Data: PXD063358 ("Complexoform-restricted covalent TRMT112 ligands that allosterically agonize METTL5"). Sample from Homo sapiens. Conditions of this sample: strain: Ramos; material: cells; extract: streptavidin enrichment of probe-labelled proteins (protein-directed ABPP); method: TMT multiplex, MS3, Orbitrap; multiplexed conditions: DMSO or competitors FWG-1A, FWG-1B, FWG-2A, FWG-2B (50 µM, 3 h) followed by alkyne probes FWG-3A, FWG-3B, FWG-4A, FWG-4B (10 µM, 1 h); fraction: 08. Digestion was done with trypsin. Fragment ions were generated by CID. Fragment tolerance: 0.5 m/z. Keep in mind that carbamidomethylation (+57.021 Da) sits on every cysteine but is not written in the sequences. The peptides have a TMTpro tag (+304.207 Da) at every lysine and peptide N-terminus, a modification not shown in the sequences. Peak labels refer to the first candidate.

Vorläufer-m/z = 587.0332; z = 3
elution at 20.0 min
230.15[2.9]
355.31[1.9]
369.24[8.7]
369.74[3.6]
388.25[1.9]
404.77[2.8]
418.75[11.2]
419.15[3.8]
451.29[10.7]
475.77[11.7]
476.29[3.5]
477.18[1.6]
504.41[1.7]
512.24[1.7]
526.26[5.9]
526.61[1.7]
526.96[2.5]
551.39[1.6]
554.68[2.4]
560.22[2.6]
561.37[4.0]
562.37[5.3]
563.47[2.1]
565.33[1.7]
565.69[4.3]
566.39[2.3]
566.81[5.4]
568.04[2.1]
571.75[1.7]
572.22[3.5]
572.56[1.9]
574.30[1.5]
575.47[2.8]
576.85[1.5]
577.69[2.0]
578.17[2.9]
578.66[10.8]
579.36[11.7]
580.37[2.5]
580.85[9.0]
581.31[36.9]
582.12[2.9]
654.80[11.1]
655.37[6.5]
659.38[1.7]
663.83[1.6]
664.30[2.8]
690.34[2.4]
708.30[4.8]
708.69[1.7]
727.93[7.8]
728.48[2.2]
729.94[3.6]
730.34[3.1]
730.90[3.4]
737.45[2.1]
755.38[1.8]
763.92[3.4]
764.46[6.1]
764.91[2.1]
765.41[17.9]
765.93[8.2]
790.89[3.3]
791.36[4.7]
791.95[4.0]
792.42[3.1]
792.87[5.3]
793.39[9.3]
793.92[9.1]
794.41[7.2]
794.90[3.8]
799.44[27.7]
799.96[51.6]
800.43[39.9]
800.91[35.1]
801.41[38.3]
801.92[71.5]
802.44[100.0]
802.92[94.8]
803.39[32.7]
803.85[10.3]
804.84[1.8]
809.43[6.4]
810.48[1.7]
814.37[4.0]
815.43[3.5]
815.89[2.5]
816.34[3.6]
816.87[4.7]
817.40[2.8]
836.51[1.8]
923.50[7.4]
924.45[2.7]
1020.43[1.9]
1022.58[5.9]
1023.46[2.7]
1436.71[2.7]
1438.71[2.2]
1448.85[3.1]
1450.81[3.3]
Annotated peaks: 369.24 [b1++], 418.75 [b2++], 451.29 [y1], 475.77 [b3++], 561.37 [y2-H2O], 562.37 [y2-NH3], 563.47 [y2-NH3 13C], 579.36 [y2], 580.37 [y2 13C], 581.31 [parent-H2O+++], 654.80 [b6++], 690.34 [y3-H2O], 708.30 [y3], 737.45 [b1], 809.43 [y4], 810.48 [y4 13C], 923.50 [y5], 924.45 [y5 13C], 1022.58 [y6], 1023.46 [y6 13C]
Suggested sequence: KVNTEQK
Estimated probability: 0.90
Lower-ranked matches: -
Calculated monoisotopic mass: 1758.0821 Da
Precursor mass error: -2.5 ppm
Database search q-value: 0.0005
Neutral mass: 1758.078 Da
Residues the ladder does not order: none